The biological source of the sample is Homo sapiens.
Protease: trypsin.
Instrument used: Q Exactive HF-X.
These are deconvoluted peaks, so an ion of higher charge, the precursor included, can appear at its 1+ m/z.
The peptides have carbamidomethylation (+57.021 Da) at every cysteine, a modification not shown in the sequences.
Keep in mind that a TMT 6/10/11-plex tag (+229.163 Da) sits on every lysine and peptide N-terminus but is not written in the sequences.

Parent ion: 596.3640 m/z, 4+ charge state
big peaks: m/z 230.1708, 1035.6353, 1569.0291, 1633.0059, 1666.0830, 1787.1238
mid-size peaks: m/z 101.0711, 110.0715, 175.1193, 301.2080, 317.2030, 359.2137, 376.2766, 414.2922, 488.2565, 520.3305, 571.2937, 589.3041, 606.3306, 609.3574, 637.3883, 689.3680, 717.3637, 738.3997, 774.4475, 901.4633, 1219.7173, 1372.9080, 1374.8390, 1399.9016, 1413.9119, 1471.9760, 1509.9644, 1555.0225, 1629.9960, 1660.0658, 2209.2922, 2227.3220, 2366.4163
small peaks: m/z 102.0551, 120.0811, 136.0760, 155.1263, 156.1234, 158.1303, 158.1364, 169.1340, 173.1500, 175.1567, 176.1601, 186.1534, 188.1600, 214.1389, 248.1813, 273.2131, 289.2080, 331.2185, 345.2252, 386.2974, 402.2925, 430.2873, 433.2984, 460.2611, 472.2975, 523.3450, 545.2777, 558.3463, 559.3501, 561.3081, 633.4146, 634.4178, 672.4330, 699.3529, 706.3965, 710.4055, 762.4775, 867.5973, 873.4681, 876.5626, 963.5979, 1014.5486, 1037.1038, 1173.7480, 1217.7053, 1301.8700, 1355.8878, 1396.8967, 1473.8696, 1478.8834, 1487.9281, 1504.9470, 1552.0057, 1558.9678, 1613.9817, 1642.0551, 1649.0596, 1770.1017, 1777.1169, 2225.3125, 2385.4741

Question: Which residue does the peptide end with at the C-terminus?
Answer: Arginine, written R.

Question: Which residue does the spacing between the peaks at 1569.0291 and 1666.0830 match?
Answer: For a gap of 97.0539, the match is proline (P), with residue mass 97.0528.

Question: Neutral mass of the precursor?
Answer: 2381.427 Da = 4 × (m/z − 1.00728).

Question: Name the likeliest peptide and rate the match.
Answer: EETQPPVALKKEGIR
Chance of being right: 0.99

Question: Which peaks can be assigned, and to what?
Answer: 230.1708 -> tag ion, 1569.0291 -> y10, 1666.0830 -> y11, 589.3041 -> b3, 717.3637 -> b4, 488.2565 -> b2, 571.2937 -> b3-H2O, 175.1193 -> y1, 1372.9080 -> y8, 101.0711 -> imm(Q), 359.2137 -> b1, 1471.9760 -> y9, 689.3680 -> a4, 345.2252 -> y3, 1552.0057 -> y10-NH3, 561.3081 -> a3, 1649.0596 -> y11-NH3, 1777.1169 -> y12-NH3, 699.3529 -> b4-H2O, 460.2611 -> a2, 102.0551 -> imm(E), 331.2185 -> a1, 1301.8700 -> y7, 1355.8878 -> y8-NH3

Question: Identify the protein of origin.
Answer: SERPINE1 mRNA-binding protein 1 (SERBP1, Q8NC51), residues 93 to 107.